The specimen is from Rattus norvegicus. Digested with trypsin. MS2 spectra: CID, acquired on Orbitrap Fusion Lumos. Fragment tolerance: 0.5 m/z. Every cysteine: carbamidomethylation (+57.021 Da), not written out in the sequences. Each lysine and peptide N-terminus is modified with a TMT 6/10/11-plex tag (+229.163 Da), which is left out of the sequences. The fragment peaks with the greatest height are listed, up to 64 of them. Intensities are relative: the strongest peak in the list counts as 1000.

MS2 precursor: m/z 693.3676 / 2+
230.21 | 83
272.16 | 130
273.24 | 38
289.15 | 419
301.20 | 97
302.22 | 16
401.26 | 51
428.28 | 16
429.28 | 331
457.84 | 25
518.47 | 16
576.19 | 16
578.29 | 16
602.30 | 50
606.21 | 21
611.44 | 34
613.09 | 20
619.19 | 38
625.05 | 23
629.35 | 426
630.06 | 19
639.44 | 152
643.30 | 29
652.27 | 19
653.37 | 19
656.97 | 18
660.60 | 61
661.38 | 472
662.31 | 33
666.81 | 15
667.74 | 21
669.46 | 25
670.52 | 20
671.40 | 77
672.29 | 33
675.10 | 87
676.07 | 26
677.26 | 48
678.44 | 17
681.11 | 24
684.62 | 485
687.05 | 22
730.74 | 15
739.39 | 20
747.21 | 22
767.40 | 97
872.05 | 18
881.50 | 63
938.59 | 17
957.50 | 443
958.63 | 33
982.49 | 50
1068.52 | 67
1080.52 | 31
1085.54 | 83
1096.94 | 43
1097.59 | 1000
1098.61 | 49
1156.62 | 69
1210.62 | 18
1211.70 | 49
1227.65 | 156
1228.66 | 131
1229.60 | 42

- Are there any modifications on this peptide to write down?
  Modifications to report: none.

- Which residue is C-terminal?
  Residue: arginine (R).

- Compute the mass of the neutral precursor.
  1384.721 Da [(m/z − 1.00728) × 2].

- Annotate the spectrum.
  y(2) +NR 289.15; y(5) +NTD 619.19; y(6) +Q 747.21; y(8) +PL 957.50; y(9) +Q 1085.54; b(1) +A 301.20; b(2) +Q 429.28; b(4) +PL 639.44; b(5) +Q 767.40; b(6) +N 881.50; b(7) +T 982.49; b(8) +D 1097.59; b(9) +N 1211.70; y(2)-17 272.16; y(5)-17 602.30; y(9)-17 1068.52; b(8)-17 1080.52; a(2) 401.26; a(4) 611.44; precursor-18^2 684.62; y(8) M+1 958.63; b(8) M+1 1098.61

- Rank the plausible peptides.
  - AQPLQNTDNR, 0.99

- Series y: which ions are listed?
  y2, y5, y6, y8 and y9.

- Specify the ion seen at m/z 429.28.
  At m/z 429.28: b(2), corresponding to the first 2 residues (AQ), charge 1+.

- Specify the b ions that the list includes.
  b1, b2, b4, b5, b6, b7, b8 and b9.

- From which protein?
  EH-domain containing 4 (Ehd4, Q8R3Z7), residues 270 to 279.